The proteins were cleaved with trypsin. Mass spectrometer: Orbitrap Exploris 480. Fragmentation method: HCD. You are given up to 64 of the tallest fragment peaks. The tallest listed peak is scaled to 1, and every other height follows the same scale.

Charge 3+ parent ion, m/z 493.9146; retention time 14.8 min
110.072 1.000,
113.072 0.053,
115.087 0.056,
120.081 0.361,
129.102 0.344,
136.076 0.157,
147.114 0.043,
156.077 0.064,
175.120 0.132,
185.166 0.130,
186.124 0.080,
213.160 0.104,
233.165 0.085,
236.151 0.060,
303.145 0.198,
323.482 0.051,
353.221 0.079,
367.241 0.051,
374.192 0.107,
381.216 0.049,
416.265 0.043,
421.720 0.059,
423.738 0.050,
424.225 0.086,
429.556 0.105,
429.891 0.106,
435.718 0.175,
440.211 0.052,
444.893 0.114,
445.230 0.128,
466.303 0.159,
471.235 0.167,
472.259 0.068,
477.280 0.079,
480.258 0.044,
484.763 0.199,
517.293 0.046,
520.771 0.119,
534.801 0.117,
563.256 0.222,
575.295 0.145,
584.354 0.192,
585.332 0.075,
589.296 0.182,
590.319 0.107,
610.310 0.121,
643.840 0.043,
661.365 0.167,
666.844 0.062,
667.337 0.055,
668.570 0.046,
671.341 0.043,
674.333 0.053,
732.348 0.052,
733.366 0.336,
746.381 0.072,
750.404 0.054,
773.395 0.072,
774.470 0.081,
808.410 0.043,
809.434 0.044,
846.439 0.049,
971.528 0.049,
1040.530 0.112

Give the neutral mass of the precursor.
The value is 1478.722 Da, the product of (m/z − 1.00728) and 3.

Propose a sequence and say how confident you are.
#1 GRDAYLGHAVHHF	99%

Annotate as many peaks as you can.
110.072 imm. H, 120.081 imm. F, 136.076 imm. Y, 156.077 b3-H2O^2, 303.145 y2, 374.192 y6^2, 435.718 b8^2, 440.211 y3, 445.230 internal HAVH, 471.235 b9^2, 520.771 b10^2, 563.256 b5, 589.296 b11^2, 610.310 y5, 733.366 b7, 1040.530 b10

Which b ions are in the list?
b5, b7, b8, b9, b10 and b11.

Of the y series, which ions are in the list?
y2, y3, y5 and y6.

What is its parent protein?
Ubiquinone/menaquinone biosynthesis C-methylase UbiE (SAMN02745219_03346, A0A1M6M6S9, Desulfofundulus thermosubterraneus), residues 94 to 106.